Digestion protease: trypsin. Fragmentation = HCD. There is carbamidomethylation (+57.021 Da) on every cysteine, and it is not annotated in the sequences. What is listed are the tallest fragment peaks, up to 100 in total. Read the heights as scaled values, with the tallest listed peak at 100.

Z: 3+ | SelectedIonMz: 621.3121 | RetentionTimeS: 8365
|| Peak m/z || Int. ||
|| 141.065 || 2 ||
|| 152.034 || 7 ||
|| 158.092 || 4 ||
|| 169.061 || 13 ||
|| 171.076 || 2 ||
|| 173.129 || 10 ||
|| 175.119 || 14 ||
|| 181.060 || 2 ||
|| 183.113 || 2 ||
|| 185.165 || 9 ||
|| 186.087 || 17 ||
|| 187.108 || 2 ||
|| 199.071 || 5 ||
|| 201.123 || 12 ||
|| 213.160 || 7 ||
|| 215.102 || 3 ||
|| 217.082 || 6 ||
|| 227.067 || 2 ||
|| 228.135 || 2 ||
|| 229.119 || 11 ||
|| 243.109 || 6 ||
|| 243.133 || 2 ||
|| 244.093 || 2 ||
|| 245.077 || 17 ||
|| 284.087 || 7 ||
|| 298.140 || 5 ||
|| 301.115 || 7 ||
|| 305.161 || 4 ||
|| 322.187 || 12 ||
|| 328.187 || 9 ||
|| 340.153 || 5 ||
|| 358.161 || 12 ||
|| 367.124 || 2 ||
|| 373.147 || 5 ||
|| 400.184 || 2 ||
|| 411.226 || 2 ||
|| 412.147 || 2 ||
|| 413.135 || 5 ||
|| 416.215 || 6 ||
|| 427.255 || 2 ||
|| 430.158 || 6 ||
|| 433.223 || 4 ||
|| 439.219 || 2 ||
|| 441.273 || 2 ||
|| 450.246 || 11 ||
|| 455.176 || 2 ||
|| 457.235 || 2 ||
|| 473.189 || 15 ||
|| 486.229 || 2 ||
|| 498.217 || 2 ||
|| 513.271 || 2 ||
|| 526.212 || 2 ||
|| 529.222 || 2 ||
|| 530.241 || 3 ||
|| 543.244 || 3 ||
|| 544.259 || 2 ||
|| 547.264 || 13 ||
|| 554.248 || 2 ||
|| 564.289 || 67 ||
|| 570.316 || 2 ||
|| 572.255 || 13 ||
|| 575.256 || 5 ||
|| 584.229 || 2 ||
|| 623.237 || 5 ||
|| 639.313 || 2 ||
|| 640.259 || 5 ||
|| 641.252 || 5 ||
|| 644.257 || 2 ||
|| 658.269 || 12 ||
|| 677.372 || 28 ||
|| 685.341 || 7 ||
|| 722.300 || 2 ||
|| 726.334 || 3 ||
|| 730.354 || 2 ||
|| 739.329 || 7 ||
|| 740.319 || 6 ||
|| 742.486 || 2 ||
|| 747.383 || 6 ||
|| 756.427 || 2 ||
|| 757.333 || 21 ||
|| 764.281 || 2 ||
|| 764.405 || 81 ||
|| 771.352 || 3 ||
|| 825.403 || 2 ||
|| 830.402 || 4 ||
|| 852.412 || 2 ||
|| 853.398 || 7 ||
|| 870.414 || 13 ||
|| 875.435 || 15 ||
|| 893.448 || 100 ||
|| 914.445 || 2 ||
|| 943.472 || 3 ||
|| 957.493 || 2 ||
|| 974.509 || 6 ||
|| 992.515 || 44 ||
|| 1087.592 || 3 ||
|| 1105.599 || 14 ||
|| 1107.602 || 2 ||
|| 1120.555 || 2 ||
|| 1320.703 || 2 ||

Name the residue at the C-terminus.
Arginine, written R.

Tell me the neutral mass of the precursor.
1860.914 Da; that is (m/z − 1.00728) times 3.

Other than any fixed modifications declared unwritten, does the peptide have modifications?
No.

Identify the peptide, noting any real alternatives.
GQDELDVLVESINQFR (0.99)

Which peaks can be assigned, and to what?
y7: 893.45
y6: 764.41
y4: 564.29
y8: 992.52
y5: 677.37
b7: 757.33
internal DE: 245.08
b2: 186.09
internal DELD: 473.19
y7-H2O: 875.44
y9: 1105.60
y1: 175.12
b8: 870.41
b2-NH3: 169.06
y4-NH3: 547.26
y2: 322.19
internal SI: 201.12
b6: 658.27
internal DEL: 358.16
y3: 450.25
internal LD: 229.12
internal SI-CO: 173.13
internal LDV: 328.19
internal VL-CO: 185.17
internal VL: 213.16
b7-H2O: 739.33
b3: 301.12
b8-NH3: 853.40
b3-NH3: 284.09
internal ES: 217.08
y6-NH3: 747.38
b4: 430.16
internal NQ: 243.11
y8-H2O: 974.51
b6-H2O: 640.26
internal ES-H2O: 199.07
internal DEL-H2O: 340.15
b4-NH3: 413.14
y3-NH3: 433.22
a2: 158.09
y2-NH3: 305.16
internal DV: 215.10
b5: 543.24
y9-H2O: 1087.59
b8-H2O: 852.41
internal DVLV: 427.26
internal EL: 243.13
internal DV-CO: 187.11
internal LDVL: 441.27
b4-H2O: 412.15
internal SI-H2O: 183.11
b5-NH3: 526.21
internal IN: 228.14
internal QD: 244.09
internal DE-H2O: 227.07